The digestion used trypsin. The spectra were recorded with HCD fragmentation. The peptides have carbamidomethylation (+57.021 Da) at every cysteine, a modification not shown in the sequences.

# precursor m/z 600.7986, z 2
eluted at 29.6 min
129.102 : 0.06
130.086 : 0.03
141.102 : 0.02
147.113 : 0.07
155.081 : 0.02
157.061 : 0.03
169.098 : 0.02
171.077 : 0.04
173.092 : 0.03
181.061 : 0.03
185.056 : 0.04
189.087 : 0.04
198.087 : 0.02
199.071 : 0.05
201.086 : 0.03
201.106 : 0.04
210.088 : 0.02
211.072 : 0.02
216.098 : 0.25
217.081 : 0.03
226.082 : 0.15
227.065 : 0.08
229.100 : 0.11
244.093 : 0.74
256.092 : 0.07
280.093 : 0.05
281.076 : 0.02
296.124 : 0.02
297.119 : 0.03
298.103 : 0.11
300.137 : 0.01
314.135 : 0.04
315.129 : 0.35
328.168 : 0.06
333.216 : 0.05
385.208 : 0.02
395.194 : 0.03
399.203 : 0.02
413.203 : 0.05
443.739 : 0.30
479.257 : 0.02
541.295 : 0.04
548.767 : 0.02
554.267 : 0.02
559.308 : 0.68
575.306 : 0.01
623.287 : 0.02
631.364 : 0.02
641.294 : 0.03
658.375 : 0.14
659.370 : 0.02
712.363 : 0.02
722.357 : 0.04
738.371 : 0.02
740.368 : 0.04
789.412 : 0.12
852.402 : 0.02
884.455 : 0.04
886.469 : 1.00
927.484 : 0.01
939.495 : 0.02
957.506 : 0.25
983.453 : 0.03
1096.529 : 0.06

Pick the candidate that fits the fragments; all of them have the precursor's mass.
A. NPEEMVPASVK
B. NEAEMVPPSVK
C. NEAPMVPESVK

C - NEAPMVPESVK.

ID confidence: 99%
Identified fragments:
y1-H2O	129.102
y1-NH3	130.086
internal AP-CO	141.102
y1	147.113
internal AP	169.098
internal EA-CO	173.092
internal EA	201.086
internal PM-CO	201.106
a2	216.098
b2-H2O	226.082
b2-NH3	227.065
internal PM	229.100
b2	244.093
internal PES-H2O	296.124
b3-H2O	297.119
b3-NH3	298.103
internal APM	300.137
internal PES	314.135
b3	315.129
internal PMV	328.168
y3	333.216
internal APMV	399.203
internal VPES	413.203
y8²⁺	443.739
y9²⁺	479.257
y5-H2O	541.295
internal PMVPE	554.267
y5	559.308
internal PMVPES	641.294
y6	658.375
y7	789.412
y8	886.469
y9-H2O	939.495
y9	957.506
Probable second peptide in the scan: SEMNYIEGEK (2+, m/z 600.27): b2 217.081, y5 575.306, y6 738.371, y7 852.402, y8 983.453